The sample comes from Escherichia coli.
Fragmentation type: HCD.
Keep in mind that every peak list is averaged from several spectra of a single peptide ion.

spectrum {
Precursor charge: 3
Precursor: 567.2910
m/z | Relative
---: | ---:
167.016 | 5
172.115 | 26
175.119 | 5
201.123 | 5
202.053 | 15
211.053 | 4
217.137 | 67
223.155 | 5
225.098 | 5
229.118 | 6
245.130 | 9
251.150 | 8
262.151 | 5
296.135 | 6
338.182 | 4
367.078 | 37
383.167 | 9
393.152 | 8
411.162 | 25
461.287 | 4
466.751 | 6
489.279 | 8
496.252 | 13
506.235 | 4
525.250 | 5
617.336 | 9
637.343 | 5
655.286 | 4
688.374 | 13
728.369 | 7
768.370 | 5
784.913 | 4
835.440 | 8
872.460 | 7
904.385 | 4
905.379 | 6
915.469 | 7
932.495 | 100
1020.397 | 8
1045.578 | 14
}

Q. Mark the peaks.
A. 175.119 is y1 +R | 262.151 is y2 +S | 489.279 is y4 +NI | 617.336 is y5 +Q | 688.374 is y6 +A | 835.440 is y7 +F | 932.495 is y8 +P | 466.751 is y8^2+ | 1045.578 is y9 +L | 728.369 is y13^2+ | 784.913 is y14^2+ +I | 245.130 is b2 +MI | 655.286 is b6 | 768.370 is b7 +L | 915.469 is y8-17 | 217.137 is a2 | 201.123 is internal-IS | 223.155 is internal-HL-28 | 225.098 is internal-SH | 229.118 is internal-ID | 251.150 is internal-HL | 296.135 is internal-ASH | 338.182 is internal-SHL | 411.162 is internal-DASH

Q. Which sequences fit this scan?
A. MIDASHLPFAQNISR
Reliability: almost certain, 99%

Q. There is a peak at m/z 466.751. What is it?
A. The ion y8^2+ gives the peak at m/z 466.751; it corresponds to the last 8 residues (PFAQNISR), charge 2+.

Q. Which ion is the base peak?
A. m/z 932.495 is due to y8, that is, the last 8 residues (PFAQNISR), charge 1+.

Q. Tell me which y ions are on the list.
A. y1, y2, y4, y5, y6, y7, y8, y9, y13 and y14.

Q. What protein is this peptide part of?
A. D-tagatose-1,6-bisphosphate aldolase subunit GatY (gatY, P0C8J6), residues 102 to 116.